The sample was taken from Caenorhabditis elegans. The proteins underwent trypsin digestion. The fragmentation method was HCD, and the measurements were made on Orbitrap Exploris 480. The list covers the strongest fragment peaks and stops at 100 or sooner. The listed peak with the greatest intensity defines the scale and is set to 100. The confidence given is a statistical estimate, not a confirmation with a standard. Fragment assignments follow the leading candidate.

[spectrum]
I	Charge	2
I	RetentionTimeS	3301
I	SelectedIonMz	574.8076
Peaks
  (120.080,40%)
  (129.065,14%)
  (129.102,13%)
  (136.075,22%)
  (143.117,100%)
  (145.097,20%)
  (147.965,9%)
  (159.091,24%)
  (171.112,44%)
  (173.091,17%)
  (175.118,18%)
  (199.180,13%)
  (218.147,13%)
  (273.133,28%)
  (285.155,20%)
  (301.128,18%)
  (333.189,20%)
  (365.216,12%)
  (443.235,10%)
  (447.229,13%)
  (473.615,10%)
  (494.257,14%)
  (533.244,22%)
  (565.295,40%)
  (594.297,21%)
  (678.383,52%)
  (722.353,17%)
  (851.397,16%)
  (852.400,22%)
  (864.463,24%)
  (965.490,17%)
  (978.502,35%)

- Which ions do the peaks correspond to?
    218.15 y2
  365.22 y3
  494.26 y4
  565.30 y5
  678.38 y6
  864.46 y7
  978.50 y8
  171.11 b2
  285.16 b3
  129.10 y1-H2O
  143.12 a2
  273.13 NW-CO internal
  301.13 NW internal
  120.08 F immonium
  159.09 W immonium

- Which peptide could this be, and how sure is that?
  AVNWLAEFAK [99%]

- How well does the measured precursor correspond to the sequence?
  Calculation gives m/z 574.8086, hence an error of -1.7 ppm.